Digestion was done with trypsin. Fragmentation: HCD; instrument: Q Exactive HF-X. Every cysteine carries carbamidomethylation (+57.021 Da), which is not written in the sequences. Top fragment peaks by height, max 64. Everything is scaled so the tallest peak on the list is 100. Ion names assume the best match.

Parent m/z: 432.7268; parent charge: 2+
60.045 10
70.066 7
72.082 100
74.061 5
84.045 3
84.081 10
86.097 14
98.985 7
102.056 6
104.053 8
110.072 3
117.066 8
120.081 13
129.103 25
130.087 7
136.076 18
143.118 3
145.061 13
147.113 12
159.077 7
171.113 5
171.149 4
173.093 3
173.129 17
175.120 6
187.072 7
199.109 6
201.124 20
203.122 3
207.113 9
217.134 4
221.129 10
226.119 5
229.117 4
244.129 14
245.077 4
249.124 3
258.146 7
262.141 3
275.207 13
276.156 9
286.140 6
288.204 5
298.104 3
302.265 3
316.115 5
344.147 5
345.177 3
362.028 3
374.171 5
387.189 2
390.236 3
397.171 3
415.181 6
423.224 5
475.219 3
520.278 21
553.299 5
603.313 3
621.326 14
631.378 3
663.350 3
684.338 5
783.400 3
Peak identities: 147.113 (y1 +K), 276.156 (y2 +E), 423.224 (y3 +F), 520.278 (y4 +P), 621.326 (y5 +T), 145.061 (b2 +SG), 244.129 (b3 +V), 345.177 (b4 +T), 129.103 (y1-18), 130.087 (y1-17), 258.146 (y2-18), 603.313 (y5-18), 226.119 (b3-18), 60.045 (a1), 117.066 (a2), 171.113 (internal-TP-28), 173.129 (internal-VT-28), 199.109 (internal-TP), 201.124 (internal-VT), 374.171 (internal-PFE), 475.219 (internal-TPFE), 70.066 (imm P), 72.082 (imm V), 74.061 (imm T), 84.045 (imm E-18), 84.081 (imm K-17), 102.056 (imm E), 120.081 (imm F)
Sequence: SGVTPFEK
How sure: 99%
Modifications: none
Chemical formula: C39H61N9O13
Calculated mass: 863.4389 Da
Backbone bonds with an ion: 6 of 7
Residues whose order the peaks leave open: S1-G2
Probable co-eluting peptide: VEDAVVMYDKK (3+, m/z 432.89): 229.117 (b2), 275.207 (y2), 344.147 (b3), 390.236 (y3), 415.181 (b4), 553.299 (y4), 684.338 (y5)